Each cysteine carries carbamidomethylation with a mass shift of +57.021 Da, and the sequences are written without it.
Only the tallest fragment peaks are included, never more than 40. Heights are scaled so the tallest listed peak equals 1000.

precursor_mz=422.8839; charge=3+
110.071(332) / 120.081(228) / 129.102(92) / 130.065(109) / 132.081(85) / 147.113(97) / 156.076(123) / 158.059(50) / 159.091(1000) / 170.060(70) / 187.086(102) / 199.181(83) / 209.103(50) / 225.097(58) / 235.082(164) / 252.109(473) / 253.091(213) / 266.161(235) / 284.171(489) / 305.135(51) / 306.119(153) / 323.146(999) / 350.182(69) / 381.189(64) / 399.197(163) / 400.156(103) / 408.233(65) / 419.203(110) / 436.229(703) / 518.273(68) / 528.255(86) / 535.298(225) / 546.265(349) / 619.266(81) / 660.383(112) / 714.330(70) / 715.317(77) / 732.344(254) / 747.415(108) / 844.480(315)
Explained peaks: H immonium (110.071), F immonium (120.081), y1-H2O (129.102), y1 (147.113), W immonium (159.091), int(HA) (209.103), int(DH-CO) (225.097), b2-NH3 (235.082), b2 (252.109), int(DH) (253.091), y2-H2O (266.161), y2 (284.171), b3-H2O (305.135), b3-NH3 (306.119), b3 (323.146), y3-H2O (381.189), y3 (399.197), a4 (408.233), b4-NH3 (419.203), b4 (436.229), b5-NH3 (518.273), y4-H2O (528.255), b5 (535.298), y4 (546.265), y5-H2O (714.330), y5-NH3 (715.317), y5 (732.344)
Suggested sequence: NHALVWFDHK
Probability correct: 99%
Calculated monoisotopic mass: 1265.6305 Da; Error: -0.5 ppm; Share of listed intensity explained: 83%; Bonds covered: 8 of 9; Neutral mass: 1265.630 Da; Order taken from the database: N1-H2

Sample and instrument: Enzyme used for proteolysis: trypsin. Spectrometer: Orbitrap Fusion Lumos.